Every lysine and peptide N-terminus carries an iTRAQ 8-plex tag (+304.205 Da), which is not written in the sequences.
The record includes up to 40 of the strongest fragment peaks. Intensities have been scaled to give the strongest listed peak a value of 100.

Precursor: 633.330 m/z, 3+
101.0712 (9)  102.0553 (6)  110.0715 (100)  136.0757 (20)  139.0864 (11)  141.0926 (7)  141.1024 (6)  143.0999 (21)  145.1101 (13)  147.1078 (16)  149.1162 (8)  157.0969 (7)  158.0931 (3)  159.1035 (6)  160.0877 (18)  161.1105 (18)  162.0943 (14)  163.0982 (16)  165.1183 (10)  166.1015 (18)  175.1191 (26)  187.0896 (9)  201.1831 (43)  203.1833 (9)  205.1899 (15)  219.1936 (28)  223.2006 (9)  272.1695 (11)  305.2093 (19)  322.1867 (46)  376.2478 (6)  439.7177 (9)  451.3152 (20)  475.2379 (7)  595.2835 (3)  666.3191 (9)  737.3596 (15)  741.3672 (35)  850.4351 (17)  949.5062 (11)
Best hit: ASYDHAVLAAGTDFR (confident, 99%)
Theoretical neutral mass: 1896.9637 Da; Explained intensity: 48%; Backbone bonds with an ion: 10 of 14; Source protein: Pre-mRNA-processing factor 39 (A0A3Q1G4Q9); Protein positions: 287-301; Organism: Acanthochromis polyacanthus; Neutral mass: 1896.968 Da
Identified fragments: 110.0715: Imm-H, 322.1867: y(2), 741.3672: b(4), 175.1191: y(1), 136.0757: Imm-Y, 305.2093: intact tag, 850.4351: y(8), 737.3596: y(7), 949.5062: y(9), 439.7177: b(5) 2+, 666.3191: y(6), 475.2379: b(6) 2+, 376.2478: b(1), 158.0931: y(1)-NH3, 595.2835: y(5)

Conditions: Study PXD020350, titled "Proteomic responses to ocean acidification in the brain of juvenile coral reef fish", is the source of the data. Organism of origin: Acanthochromis polyacanthus. Sample details: material: whole brain; time: juvenile, 5 weeks old; extract: protein, tryptic peptides, SCX fractionated; mixed channels: control and elevated CO2 (short-term, long-term, inter-generational) for sensitive and tolerant parental phenotypes. Proteolysis was carried out with trypsin. Analysis was carried out on Q Exactive HF.